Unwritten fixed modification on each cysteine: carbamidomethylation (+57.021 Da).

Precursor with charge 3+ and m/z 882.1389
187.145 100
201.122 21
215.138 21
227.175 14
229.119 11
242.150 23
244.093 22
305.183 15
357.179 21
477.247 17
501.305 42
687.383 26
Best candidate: TLQDLQLDYLDLYLIHWPVSAK (low)
Neutral mass: 2643.395 Da
Identified fragments:
305.183	y(3)
501.305	y(5)
687.383	y(6)
215.138	b(2)
201.122	y(2)-NH3
242.150	y(5)-H2O++
187.145	a(2)
227.175	LI internal
229.119	DL internal
244.093	QD internal
357.179	LQD internal

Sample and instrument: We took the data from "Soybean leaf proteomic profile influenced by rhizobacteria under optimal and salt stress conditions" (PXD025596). The sample is from Glycine max. Recorded for this sample: material: leaf; setting: growth chamber, vermiculite; time: 28 days after planting. The peptides come from proteins digested with trypsin. Instrument: Q Exactive HF.